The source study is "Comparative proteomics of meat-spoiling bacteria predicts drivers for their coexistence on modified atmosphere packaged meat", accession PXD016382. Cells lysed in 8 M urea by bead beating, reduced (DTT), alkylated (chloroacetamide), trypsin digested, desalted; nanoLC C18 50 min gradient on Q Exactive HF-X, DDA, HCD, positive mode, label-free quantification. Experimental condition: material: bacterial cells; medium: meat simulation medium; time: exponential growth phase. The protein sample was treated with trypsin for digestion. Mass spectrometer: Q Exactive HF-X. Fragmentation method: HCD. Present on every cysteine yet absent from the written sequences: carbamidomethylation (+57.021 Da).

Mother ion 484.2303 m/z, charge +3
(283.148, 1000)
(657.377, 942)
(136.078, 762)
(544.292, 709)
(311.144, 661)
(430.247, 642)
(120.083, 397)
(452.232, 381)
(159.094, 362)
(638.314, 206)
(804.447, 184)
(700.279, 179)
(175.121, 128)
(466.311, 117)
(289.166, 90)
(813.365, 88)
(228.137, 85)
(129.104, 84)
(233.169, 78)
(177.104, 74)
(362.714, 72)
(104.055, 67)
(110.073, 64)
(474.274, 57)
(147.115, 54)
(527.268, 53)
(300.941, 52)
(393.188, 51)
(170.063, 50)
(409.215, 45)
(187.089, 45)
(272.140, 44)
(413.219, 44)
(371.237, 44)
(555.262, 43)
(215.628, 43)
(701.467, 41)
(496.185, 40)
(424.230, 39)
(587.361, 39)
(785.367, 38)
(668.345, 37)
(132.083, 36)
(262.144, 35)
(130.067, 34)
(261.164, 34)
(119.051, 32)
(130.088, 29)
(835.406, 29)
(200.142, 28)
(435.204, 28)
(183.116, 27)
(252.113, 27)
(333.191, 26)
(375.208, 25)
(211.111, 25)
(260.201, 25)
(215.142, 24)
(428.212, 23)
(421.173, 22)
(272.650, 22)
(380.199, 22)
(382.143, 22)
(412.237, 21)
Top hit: GFNHEDIWYNR
Match confidence: 99%
Modified residues: none
Molecular formula: C66H87N19O19
Theoretical neutral mass: 1449.6426 Da
Cleavages seen: 5 of 10
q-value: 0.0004
Species: Brochothrix thermosphacta
Residues whose order the peaks leave open: G1-D6
Matched peaks:
  110.073 H immonium
  120.083 F immonium
  136.078 Y immonium
  159.094 W immonium
  175.121 y1
  177.104 a2
  187.089 b2-H2O
  272.140 y2-NH3
  289.166 y2
  311.144 y4-NH3 2+
  382.143 int HED
  435.204 y3-NH3
  452.232 y3
  496.185 int NHED
  638.314 y4
  700.279 b6
  785.367 a7
  813.365 b7
Likely also present: YFINPTGR, 2+, precursor 484.26. Ions: y3 333.191, b3 424.230, y4 430.247, y5 544.292, y6 657.377, y7 804.447